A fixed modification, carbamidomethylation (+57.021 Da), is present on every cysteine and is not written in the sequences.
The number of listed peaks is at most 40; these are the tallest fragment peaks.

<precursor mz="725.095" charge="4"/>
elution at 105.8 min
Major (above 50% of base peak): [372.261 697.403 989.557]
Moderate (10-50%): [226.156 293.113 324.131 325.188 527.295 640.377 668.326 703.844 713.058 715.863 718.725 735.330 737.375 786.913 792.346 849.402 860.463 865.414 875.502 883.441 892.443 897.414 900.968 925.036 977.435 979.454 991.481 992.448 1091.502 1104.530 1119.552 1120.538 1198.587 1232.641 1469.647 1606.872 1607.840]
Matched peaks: 325.188 (int PIN), 527.295 (b5), 640.377 (b6), 697.403 (b7), 735.330 (y12++), 792.346 (y13++), 860.463 (b8), 865.414 (y15-CH4SO++), 897.414 (y15++), 979.454 (y8), 1104.530 (b10), 1469.647 (y12)
Best match: VRAAEIGYEDPINPTYEATNAM(ox)YHR
Confidence in the match: highly likely
Modifications: oxidation on M22 | Molecular formula: C126H189N35O42S | Calculated mass: 2896.3450 Da | Share of listed intensity explained: 31% | Bond coverage: 8 of 24 | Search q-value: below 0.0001 | Source protein: Proline dehydrogenase 1, mitochondrial (Prodh, Q9WU79) | Species: Mus musculus

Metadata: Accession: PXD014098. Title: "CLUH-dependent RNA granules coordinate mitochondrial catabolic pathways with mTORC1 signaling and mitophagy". Source organism: Mus musculus. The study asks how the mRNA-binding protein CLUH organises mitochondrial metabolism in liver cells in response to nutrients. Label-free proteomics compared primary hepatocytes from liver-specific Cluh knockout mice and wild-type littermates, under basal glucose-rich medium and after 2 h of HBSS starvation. Experimental condition: material: primary hepatocytes; genotype: liver-specific Cluh knockout. Peptides were produced with trypsin as the protease. Spectra were acquired by HCD fragmentation; the instrument was Q Exactive.